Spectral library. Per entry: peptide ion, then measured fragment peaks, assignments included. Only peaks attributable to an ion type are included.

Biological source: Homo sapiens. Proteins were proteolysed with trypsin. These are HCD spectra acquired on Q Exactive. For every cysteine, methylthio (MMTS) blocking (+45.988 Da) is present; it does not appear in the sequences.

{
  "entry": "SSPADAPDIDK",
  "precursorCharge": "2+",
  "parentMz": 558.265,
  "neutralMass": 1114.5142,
  "peakList": [[84.081,0.17,"imm. K-NH3"],[86.097,0.32,"imm. L/I"],[88.040,0.05,"imm. D"],[129.102,0.28,"y1-H2O"],[130.086,0.11,"y1-NH3"],[141.102,0.23,"PA-CO internal"],[147.076,0.18,"a2"],[147.113,0.33,"y1"],[169.097,0.31,"PA internal"],[175.071,0.13,"b2"],[185.091,0.03,"SP internal"],[187.071,0.03,"AD internal"],[201.123,0.45,"DI-CO internal"],[229.118,0.24,"DI internal"],[262.140,0.09,"y2"],[284.124,0.12,"PAD internal"],[355.160,0.09,"PADA internal"],[375.224,0.09,"y3"],[441.199,0.03,"PDID internal"],[471.233,1.00,"y9++"],[567.237,0.06,"PADAPD internal"],[587.302,0.19,"y5"],[658.343,0.14,"y6"],[773.369,0.35,"y7"],[844.405,0.27,"y8"],[941.461,0.12,"y9"]]
}
Certainty: 0.99